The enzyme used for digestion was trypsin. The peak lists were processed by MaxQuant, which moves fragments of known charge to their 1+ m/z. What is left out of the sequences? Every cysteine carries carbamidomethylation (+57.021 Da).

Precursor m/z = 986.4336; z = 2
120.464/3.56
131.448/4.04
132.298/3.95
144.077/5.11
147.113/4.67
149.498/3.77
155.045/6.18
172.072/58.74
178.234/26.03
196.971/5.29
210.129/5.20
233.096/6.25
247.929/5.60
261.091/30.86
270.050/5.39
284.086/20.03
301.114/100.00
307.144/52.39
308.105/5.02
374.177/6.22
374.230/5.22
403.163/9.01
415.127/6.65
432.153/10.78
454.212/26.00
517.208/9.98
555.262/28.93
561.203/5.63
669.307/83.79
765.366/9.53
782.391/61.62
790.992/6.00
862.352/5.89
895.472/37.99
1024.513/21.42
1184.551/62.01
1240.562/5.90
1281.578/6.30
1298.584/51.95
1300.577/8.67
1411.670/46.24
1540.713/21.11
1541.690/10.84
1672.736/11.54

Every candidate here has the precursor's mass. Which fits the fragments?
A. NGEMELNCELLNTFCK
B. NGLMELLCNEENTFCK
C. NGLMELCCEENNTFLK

The answer is NGEMELNCELLNTFCK, option A. The number of matched b and y ions is 16 for A, 6 for B and 2 for C.

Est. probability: 0.99
Peak identities: 147.113 is y1 +K, 307.144 is y2 +C, 454.212 is y3 +F, 555.262 is y4 +T, 669.307 is y5 +N, 782.391 is y6 +L, 895.472 is y7 +L, 1024.513 is y8 +E, 1184.551 is y9 +C, 1298.584 is y10 +N, 1411.670 is y11 +L, 1540.713 is y12 +E, 172.072 is b2 +NG, 301.114 is b3 +E, 432.153 is b4 +M, 561.203 is b5 +E, 765.366 is y6-NH3, 155.045 is b2-NH3, 284.086 is b3-NH3, 415.127 is b4-NH3, 144.077 is a2, 233.096 is EM-CO internal, 261.091 is EM internal, 308.105 is FC internal, 374.177 is MEL internal, 403.163 is CEL internal, 517.208 is ELNC internal